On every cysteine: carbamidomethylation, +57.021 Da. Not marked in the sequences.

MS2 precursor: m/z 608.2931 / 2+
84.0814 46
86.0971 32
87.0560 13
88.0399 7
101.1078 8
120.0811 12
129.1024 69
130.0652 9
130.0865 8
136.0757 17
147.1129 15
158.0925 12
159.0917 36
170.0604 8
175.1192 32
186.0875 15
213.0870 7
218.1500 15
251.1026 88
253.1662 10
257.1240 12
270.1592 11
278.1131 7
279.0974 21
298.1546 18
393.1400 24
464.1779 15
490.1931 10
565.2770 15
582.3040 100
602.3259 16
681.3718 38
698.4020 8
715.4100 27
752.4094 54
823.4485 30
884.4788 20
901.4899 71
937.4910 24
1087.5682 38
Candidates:
- DYNAAVPFYR - 99%
Precursor mass error: -0.3 ppm
Bonds covered: 6 of 9
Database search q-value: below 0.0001
From protein: Hydroxylase (FRAAL0383, Q0RTN9)
Protein's organism: Frankia alni
Precursor neutral mass: 1214.572 Da
Fragment annotation: 175.1192 y1 | 582.3040 y4 | 681.3718 y5 | 752.4094 y6 | 823.4485 y7 | 937.4910 y8 | 279.0974 b2 | 393.1400 b3 | 464.1779 b4 | 158.0925 y1-NH3 | 565.2770 y4-NH3 | 88.0399 a1 | 251.1026 a2 | 186.0875 internal-NA | 257.1240 internal-NAA | 278.1131 internal-YN | 87.0560 imm. N | 120.0811 imm. F | 136.0757 imm. Y

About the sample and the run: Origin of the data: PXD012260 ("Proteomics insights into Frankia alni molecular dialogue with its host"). Taxonomy: Frankia alni ACN14a. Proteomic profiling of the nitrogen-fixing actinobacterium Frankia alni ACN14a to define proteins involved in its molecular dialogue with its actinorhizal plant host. Sample conditions: strain: ACN14a. The protease here was trypsin. MS/MS acquired on Q Exactive.